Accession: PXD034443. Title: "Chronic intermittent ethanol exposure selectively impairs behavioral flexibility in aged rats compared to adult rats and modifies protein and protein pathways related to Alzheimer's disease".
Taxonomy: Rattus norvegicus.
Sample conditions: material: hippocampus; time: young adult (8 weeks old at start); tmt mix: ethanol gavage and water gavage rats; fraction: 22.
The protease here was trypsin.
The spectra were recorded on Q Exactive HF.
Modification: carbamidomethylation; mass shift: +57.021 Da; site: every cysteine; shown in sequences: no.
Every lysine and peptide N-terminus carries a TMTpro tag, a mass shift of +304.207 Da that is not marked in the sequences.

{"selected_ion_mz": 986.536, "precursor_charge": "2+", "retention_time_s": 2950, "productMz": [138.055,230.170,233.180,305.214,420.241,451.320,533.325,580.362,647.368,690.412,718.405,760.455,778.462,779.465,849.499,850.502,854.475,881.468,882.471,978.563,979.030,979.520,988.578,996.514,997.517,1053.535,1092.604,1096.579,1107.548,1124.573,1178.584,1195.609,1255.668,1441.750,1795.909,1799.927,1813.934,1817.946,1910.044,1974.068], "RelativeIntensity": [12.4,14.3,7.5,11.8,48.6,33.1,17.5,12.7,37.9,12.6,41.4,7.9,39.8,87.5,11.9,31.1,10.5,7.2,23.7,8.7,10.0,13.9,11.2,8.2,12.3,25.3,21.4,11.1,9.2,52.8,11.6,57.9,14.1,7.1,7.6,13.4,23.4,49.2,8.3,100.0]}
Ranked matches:
- DINAYNGAAPTEK	99%
Mods: only the fixed ones; Calculated mass: 1971.0559 Da; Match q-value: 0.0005; Precursor neutral mass: 1971.057 Da; Residues the ladder does not order: N6-A8, P10-T11
Assigned peaks:
305.214,intact tag
420.241,b_1
451.320,y_1
533.325,b_2
580.362,y_2
647.368,b_3
690.412,a_4
718.405,b_4
760.455,y_4-H2O
778.462,y_4
849.499,y_5
881.468,b_5